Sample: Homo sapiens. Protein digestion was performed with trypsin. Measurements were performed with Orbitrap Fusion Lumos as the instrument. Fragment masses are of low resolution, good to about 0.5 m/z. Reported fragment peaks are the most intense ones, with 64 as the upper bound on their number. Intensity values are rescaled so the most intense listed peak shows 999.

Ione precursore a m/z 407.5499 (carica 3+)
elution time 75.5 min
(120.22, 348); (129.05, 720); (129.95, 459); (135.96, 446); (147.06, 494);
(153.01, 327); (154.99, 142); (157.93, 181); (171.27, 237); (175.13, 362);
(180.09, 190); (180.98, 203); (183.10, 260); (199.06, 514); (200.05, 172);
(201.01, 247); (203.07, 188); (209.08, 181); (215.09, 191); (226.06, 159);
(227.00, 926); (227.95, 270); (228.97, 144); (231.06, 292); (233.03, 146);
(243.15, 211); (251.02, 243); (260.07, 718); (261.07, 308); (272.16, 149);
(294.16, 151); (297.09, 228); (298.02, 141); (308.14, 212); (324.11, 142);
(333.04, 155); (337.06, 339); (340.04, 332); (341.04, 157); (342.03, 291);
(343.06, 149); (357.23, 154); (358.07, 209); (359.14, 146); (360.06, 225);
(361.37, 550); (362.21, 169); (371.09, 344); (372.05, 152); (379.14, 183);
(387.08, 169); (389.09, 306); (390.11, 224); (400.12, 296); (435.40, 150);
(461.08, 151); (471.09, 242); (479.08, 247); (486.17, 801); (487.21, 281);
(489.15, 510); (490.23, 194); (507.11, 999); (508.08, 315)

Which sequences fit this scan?
KSGSFPMPELK (high)

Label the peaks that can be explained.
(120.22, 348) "unassigned"; (129.05, 720) "y1-H2O+"; (129.95, 459) "unassigned"; (135.96, 446) "unassigned"; (147.06, 494) "y1+";
(153.01, 327) "unassigned"; (154.99, 142) "unassigned"; (157.93, 181) "unassigned"; (171.27, 237) "unassigned"; (175.13, 362) "unassigned";
(180.09, 190) "unassigned"; (180.98, 203) "unassigned"; (183.10, 260) "unassigned"; (199.06, 514) "unassigned"; (200.05, 172) "unassigned";
(201.01, 247) "unassigned"; (203.07, 188) "unassigned"; (209.08, 181) "unassigned"; (215.09, 191) "unassigned"; (226.06, 159) "unassigned";
(227.00, 926) "unassigned"; (227.95, 270) "unassigned"; (228.97, 144) "unassigned"; (231.06, 292) "unassigned"; (233.03, 146) "unassigned";
(243.15, 211) "unassigned"; (251.02, 243) "unassigned"; (260.07, 718) "y2+"; (261.07, 308) "unassigned"; (272.16, 149) "unassigned";
(294.16, 151) "unassigned"; (297.09, 228) "unassigned"; (298.02, 141) "unassigned"; (308.14, 212) "unassigned"; (324.11, 142) "unassigned";
(333.04, 155) "unassigned"; (337.06, 339) "unassigned"; (340.04, 332) "unassigned"; (341.04, 157) "unassigned"; (342.03, 291) "b4-H2O+";
(343.06, 149) "unassigned"; (357.23, 154) "unassigned"; (358.07, 209) "unassigned"; (359.14, 146) "unassigned"; (360.06, 225) "b4+";
(361.37, 550) "unassigned"; (362.21, 169) "unassigned"; (371.09, 344) "unassigned"; (372.05, 152) "unassigned"; (379.14, 183) "unassigned";
(387.08, 169) "unassigned"; (389.09, 306) "y3+"; (390.11, 224) "unassigned"; (400.12, 296) "unassigned"; (435.40, 150) "unassigned";
(461.08, 151) "unassigned"; (471.09, 242) "unassigned"; (479.08, 247) "unassigned"; (486.17, 801) "y4+"; (487.21, 281) "y4+ M+1";
(489.15, 510) "unassigned"; (490.23, 194) "unassigned"; (507.11, 999) "b5+"; (508.08, 315) "b5+ M+1"

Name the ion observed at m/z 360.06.
The annotation at m/z 360.06 is b4+, which stands for the first 4 residues (KSGS), charge 1+.

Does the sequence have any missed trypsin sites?
Cleavage was missed after K1, for a total of 1.